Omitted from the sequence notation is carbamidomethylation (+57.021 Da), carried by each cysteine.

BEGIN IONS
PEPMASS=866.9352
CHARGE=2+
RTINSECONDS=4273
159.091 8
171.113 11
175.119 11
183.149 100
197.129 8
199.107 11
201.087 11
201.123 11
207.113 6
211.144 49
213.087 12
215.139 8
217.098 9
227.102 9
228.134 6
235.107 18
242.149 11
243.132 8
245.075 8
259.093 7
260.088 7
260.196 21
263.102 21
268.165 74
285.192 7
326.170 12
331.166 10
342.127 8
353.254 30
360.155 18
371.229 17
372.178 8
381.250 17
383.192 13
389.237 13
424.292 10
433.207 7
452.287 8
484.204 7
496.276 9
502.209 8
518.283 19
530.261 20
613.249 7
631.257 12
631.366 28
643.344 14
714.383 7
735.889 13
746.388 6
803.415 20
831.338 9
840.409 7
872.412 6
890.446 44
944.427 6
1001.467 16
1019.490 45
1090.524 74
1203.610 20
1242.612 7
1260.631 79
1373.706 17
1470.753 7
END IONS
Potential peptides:
1) FDPLGLAESGDLEELK (confident, 99%)
Molecular formula: C77H121N17O28
Theoretical neutral mass: 1731.8567 Da
Mass error: -0.5 ppm
Explained intensity: 79%
Cleavages seen: 13 of 15
Neutral mass: 1731.856 Da
Order not fixed by the main ion series: F1-D2, L15-K16
Fragment ions:
y2 260.196
y3 389.237
y4 518.283
y5 631.366
y6 746.388
y7 803.415
y8 890.446
y9 1019.490
y10 1090.524
y11 1203.610
y12 1260.631
y13 1373.706
y14 1470.753
y14^2 735.889
b2 263.102
b3 360.155
b5 530.261
b6 643.344
b7 714.383
y3-H2O 371.229
y9-H2O 1001.467
y12-H2O 1242.612
a2 235.107
internal-LG 171.113
internal-PL-CO 183.149
internal-AE 201.087
internal-PL 211.144
internal-DP 213.087
internal-LE-CO 215.139
internal-GLA 242.149
internal-LE 243.132
internal-EE 259.093
internal-SGD 260.088
internal-PLG 268.165
internal-DPL 326.170
internal-LEE 372.178
internal-PLGL 381.250
internal-DPLG 383.192
internal-PLGLA 452.287

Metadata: Sample conditions: organism: marine metagenome; setting: surface seawater, about 6 m depth, South Pacific Ocean. The digesting enzyme was trypsin. Instrument: Q Exactive HF; fragmentation: HCD.